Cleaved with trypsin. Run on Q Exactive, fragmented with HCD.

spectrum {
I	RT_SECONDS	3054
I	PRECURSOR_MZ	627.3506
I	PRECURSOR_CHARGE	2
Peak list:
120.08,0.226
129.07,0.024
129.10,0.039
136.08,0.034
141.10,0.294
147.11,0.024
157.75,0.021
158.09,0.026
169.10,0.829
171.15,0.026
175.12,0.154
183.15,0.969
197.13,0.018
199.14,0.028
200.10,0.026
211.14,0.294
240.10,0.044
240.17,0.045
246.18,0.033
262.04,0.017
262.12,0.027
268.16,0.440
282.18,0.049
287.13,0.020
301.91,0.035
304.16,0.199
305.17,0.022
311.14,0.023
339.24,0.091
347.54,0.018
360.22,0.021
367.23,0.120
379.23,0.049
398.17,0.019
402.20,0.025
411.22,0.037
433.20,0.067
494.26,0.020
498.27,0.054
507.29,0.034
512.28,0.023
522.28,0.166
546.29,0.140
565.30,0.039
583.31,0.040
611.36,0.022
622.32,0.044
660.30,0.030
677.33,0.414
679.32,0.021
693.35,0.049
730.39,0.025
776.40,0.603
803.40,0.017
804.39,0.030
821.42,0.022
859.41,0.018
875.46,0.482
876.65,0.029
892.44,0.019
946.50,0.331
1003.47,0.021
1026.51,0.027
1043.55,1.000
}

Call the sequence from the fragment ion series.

The neutral mass of the precursor (m/z 627.3506, 2+) is 1252.687 Da.

y series from the C-terminal end, starting value H2O + H+ (19.018):
y1 175.12: +156.10 = R
y2 304.16: +129.04 = E
y3 433.20: +129.04 = E
y4 546.29: +113.09 = L/I
y5 677.33: +131.04 = M
y6 776.40: +99.07 = V
y7 875.46: +99.06 = V
y8 946.50: +71.04 = A
y9 1043.55: +97.05 = P
Delta mass, final y ion to intact peptide (MH+): 210.14 = a gap that could be L/I + P

In the b series, reading runs from the N-terminus and begins at a proton (1.007):
b2 211.14: +210.13 = a gap that could be L/I + P
b4 379.23: +168.09 = a gap that could be A + P

That gives {210.13}PAVVMLEER; these steps do not settle the rest. Leu and Ile weigh the same, so both are written L.

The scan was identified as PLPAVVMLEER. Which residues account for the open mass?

210.13: PL, 210.137 by calculation
The whole peptide comes to 1252.685 Da, against 1252.687 measured.

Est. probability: 0.99
What each peak is: internal PA-CO at 141.10, y1-NH3 at 158.09, internal PA at 169.10, internal VV-CO at 171.15, y1 at 175.12, a2 at 183.15, internal VV at 199.14, b2 at 211.14, internal PAV at 268.16, internal LPA at 282.18, y2-NH3 at 287.13, y2 at 304.16, internal PAVV at 367.23, b4 at 379.23, y3 at 433.20, internal PAVVM at 498.27, y9²⁺ at 522.28, y4 at 546.29, y5-NH3 at 660.30, y5 at 677.33, y6 at 776.40, y7 at 875.46, y8 at 946.50, y9 at 1043.55